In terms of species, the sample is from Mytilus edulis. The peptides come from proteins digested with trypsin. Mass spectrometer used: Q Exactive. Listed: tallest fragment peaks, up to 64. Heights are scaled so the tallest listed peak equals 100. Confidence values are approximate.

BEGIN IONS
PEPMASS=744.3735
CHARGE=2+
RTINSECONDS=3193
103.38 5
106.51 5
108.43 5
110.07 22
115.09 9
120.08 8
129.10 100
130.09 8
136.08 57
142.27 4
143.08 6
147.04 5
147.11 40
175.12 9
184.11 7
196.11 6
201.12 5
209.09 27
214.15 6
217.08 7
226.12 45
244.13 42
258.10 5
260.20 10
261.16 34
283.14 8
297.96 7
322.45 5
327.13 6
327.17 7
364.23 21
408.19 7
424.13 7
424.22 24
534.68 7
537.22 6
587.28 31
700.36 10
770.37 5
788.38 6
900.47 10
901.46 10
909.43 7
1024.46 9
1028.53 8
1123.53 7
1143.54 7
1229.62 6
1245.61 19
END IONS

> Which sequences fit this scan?
DKTDQTVLYYNK
Confidence: high, 99%

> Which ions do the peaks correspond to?
- y1-H2O, 129.10
- y1-NH3, 130.09
- immonium Y, 136.08
- y1, 147.11
- int(TV), 201.12
- int(TD), 217.08
- b2-H2O, 226.12
- b2, 244.13
- y2, 261.16
- int(YY), 327.13
- b3-H2O, 327.17
- y3, 424.22
- y4, 587.28
- y5, 700.36
- b7-H2O, 770.37
- b7, 788.38
- y7, 900.47
- b8, 901.46
- y8, 1028.53
- y9, 1143.54

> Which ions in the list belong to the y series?
y1, y2, y3, y4, y5, y7, y8 and y9.